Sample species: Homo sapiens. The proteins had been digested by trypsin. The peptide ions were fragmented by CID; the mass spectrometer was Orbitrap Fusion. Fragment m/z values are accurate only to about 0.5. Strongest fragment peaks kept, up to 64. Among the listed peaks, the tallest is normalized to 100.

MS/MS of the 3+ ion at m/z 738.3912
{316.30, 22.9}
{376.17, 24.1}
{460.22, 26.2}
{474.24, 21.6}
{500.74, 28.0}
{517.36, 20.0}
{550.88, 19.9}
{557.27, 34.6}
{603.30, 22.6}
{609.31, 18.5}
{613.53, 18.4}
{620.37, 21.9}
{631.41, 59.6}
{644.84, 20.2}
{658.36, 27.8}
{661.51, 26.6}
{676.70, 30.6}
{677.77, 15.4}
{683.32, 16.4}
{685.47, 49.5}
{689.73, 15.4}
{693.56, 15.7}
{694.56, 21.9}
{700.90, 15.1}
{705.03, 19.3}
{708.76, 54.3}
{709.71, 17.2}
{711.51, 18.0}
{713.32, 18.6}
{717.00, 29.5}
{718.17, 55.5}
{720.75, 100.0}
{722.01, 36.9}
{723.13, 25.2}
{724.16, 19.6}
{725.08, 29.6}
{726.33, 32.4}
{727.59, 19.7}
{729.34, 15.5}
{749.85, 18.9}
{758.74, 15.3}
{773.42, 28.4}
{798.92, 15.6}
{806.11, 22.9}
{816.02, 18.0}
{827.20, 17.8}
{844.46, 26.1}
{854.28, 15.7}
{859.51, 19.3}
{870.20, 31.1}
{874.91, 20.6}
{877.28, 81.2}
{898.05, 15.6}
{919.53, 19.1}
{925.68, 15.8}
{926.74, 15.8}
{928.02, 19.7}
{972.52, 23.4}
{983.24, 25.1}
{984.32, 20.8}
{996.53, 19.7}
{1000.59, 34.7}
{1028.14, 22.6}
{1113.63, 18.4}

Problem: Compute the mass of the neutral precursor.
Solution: The value is 2212.152 Da, the product of (m/z − 1.00728) and 3.

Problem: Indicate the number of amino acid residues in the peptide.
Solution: 17 residues long.

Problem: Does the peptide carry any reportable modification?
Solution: Yes. What should be reported: a TMT 6/10/11-plex tag on the N-terminus and acetylation on K12.

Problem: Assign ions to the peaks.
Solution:
- 474.24: y4
- 550.88: y9^2+
- 557.27: b8^2+
- 603.30: y5
- 685.47: b10^2+ or b4
- 720.75: b11^2+
- 773.42: y6
- 806.11: b12^2+
- 844.46: y7
- 928.02: b14^2+
- 972.52: y8
- 1000.59: b7
- 1113.63: b8

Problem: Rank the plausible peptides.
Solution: (tmt)-LNDLEDALQQAK(ac)EDLAR (very high, 99%)

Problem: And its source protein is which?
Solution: Keratin, type II cytoskeletal 1 (KRT1, P04264), residues 444 to 460.

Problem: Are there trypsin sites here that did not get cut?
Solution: No missed cleavages.

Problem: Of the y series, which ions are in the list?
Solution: y4, y5, y6, y7, y8 and y9.